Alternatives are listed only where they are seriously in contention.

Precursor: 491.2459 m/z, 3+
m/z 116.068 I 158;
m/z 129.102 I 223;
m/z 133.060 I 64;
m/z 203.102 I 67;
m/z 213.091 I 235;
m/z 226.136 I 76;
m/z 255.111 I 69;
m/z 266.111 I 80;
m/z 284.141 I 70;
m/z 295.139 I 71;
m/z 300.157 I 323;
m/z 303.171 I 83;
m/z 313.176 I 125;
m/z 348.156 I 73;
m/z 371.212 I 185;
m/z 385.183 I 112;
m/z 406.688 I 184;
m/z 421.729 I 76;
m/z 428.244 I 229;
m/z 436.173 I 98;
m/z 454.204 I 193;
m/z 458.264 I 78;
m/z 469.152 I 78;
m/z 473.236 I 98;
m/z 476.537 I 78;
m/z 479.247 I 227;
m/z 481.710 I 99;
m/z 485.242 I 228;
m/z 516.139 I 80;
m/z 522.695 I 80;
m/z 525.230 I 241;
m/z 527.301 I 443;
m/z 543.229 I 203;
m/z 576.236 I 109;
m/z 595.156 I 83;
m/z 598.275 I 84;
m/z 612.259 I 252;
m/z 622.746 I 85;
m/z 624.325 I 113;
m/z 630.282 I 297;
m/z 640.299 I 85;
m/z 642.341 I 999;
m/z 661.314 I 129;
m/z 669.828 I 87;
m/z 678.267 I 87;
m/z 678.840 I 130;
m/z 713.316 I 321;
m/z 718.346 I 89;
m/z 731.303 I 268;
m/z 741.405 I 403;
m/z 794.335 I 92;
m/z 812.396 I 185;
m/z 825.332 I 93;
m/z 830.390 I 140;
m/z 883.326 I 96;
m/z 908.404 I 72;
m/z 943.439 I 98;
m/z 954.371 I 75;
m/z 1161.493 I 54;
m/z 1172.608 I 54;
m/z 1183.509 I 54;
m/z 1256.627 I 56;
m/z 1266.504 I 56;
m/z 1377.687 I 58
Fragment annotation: y1 +P 116.068, y2 +S 203.102, y3 +P 300.157, y4 +K 428.244, y5 +V 527.301, y6 +D 642.341, y7 +V 741.405, y7²⁺ 371.212, y8²⁺ +T 421.729, b2 +DP 213.091, b4 +AT 385.183, b6 +SA 543.229, b7 +S 630.282, b8 +T 731.303, b9 +V 830.390, b12 +DVK 1172.608, b14²⁺ +PS 678.840, y6-H2O 624.325, b3-H2O 266.111, b5-H2O 454.204, b6-H2O 525.230, b7-H2O 612.259, b8-H2O 713.316, b9-H2O 812.396, b14-H2O²⁺ 669.828, precursor-H2O³⁺ 485.242
Top hit: DPATSASTVDVKPSP (confident, 98%)
PTMs: none
Calculated monoisotopic mass: 1470.7202 Da
Precursor mass error: -2.9 ppm
Cleavages seen: 11 of 14
Residues whose order the peaks leave open: D1-P2, A3-T4, S5-A6

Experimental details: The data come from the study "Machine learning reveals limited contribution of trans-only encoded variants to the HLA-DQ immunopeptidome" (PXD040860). Organism of origin: Homo sapiens. Experimental condition: run type: fraction series; strain: IHW09052; material: HLA-homozygous B lymphoblastoid cells; medium: RPMI with 15% fetal bovine serum and sodium pyruvate; extract: HLA-DQ-bound peptides (SPVL3 antibody affinity eluate); fraction: RP-HPLC fraction 16. No protease step here; the peptides were measured undigested. Instrument | TripleTOF 5600.